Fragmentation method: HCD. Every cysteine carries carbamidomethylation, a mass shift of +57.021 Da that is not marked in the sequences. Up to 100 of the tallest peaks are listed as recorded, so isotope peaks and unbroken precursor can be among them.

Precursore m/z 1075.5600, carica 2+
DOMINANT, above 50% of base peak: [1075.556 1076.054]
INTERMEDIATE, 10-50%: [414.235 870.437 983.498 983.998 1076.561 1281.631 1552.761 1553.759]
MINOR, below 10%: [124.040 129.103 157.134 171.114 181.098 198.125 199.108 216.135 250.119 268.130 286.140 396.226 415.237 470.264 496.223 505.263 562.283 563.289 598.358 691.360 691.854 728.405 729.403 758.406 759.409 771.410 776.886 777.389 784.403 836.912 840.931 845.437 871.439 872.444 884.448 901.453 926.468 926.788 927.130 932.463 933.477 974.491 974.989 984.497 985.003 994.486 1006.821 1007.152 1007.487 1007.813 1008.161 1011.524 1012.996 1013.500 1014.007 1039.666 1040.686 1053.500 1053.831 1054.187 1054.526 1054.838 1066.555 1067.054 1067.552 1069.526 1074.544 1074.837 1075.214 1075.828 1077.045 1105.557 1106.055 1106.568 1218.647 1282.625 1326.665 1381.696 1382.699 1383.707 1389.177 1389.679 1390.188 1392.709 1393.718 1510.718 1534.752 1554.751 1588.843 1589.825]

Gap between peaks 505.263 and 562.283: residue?
For a gap of 57.020, the match is glycine (G), with residue mass 57.021.

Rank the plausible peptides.
ALPTSKPEGSLHSSPVGPSSSK, confident, 99%

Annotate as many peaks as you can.
129.103: y1-H2O, 157.134: a2, 171.114: internal-PT-CO, 181.098: internal-PT-H2O, 199.108: internal-PT, 216.135: y2-H2O, 268.130: internal-PTS-H2O, 286.140: internal-PTS, 414.235: internal-PTSK, 415.237: internal-PTSK M+1, 470.264: b5, 505.263: y5, 562.283: y6, 563.289: y6 M+1, 598.358: b6, 758.406: y8, 759.409: y8 M+1, 776.886: y16++, 777.389: y16++ M+1, 840.931: y17++, 845.437: y9, 884.448: y18++, 926.468: y19-NH3++, 932.463: y10, 974.491: y20-H2O++, 974.989: y20-H2O++ M+1, 983.498: y20++, 983.998: y20++ M+1, 984.497: y20++ M+2, 985.003: y20++ M+3, 1066.555: prec-H2O++, 1067.054: prec-H2O++ M+1, 1067.552: prec-H2O++ M+2, 1069.526: y11, 1075.556: prec++, 1076.054: prec++ M+1, 1076.561: prec++ M+2, 1218.647: b12, 1326.665: y14, 1392.709: b14, 1393.718: b14 M+1, 1534.752: y16-H2O, 1552.761: y16, 1553.759: y16 M+1, 1554.751: y16 M+2, 1588.843: b16

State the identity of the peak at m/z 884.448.
You are looking at y18++ at m/z 884.448, which corresponds to the last 18 residues (SKPEGSLHSSPVGPSSSK), charge 2+.